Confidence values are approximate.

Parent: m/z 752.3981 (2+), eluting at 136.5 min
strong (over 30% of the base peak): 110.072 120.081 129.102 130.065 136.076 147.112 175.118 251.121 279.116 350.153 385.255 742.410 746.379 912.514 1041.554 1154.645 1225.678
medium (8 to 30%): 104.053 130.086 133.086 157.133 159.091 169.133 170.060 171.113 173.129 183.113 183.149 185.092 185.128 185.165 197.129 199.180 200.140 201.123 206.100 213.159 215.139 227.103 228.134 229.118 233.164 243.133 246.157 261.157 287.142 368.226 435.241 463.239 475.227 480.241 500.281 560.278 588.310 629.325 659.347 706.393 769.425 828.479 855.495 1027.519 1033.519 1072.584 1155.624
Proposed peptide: MFAIEGLLEDPLR
Conf.: 99%
Chemical formula: C68H110N16O20S | Monoisotopic mass: 1502.7803 Da | Matched intensity: 56% | Observed mass: 1502.782 Da
Interpreted peaks:
104.053 imm M
120.081 imm F
157.133 AI-CO internal
171.113 GL internal
175.118 y1
185.128 AI internal
215.139 IE-CO internal
243.133 IE internal
251.121 a2
279.116 b2
350.153 b3
368.226 y3-NH3
385.255 y3
435.241 a4
463.239 b4
500.281 y4
629.325 y5
742.410 y6
855.495 y7
912.514 y8
1041.554 y9
1154.645 y10
1225.678 y11

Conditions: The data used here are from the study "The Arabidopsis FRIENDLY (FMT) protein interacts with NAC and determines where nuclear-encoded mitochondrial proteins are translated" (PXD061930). organism=Arabidopsis thaliana. Sample conditions: material: seedlings; time: 8 days growth, 6 h biotin labelling; medium: liquid medium; extract: streptavidin-purified biotinylated proteins, on-bead trypsin digest. The proteins were cleaved with trypsin. Measurements were performed with Q Exactive Plus as the instrument.